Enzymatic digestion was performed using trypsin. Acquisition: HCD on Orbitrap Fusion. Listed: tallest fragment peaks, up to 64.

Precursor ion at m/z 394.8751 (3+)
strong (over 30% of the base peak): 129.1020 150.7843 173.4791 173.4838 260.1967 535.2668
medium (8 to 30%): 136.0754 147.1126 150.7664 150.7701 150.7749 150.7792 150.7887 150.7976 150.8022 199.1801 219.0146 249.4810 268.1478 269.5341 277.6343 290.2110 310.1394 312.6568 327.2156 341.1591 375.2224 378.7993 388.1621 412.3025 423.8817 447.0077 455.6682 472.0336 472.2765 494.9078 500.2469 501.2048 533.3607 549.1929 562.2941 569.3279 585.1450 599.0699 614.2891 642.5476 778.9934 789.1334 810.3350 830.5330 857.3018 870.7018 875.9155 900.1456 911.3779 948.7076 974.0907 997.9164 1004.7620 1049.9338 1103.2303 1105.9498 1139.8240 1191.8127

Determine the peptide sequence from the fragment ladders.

The precursor's neutral mass is 1181.603 Da, given m/z 394.8751 and charge 3+.

y ladder, read from the C-terminal end, beginning with water plus a proton (19.018):
y1 147.1126: +128.0948 = K
y2 260.1967: +113.0841 = L/I
y3 375.2224: +115.0257 = D
y4 472.2765: +97.0541 = P
y5 569.3279: +97.0514 = P
Beyond the last y ion, up to the whole peptide (MH+): 613.28 = an unresolved gap

b series, read from the N-terminus, beginning at a proton (1.007):
b? 500.2469: +499.2396 = an unresolved gap
b? 614.2891: +114.0422 = N

Together the steps give (499.2396 Da)NPPDLK, with each open stretch written as its mass. L is written for L/I.

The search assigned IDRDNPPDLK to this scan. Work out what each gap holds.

Gap 499.2396 -> IDRD (499.239)
Total: 1181.604 Da calculated, 1181.603 Da from the precursor.

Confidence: secure, 99%
Peaks accounted for: y2 at 260.1967 | y9(2+) at 535.2668 | y1-H2O at 129.1020 | b5 at 614.2891 | y4 at 472.2765 | y1 at 147.1126 | b4 at 500.2469 | y5 at 569.3279 | y3 at 375.2224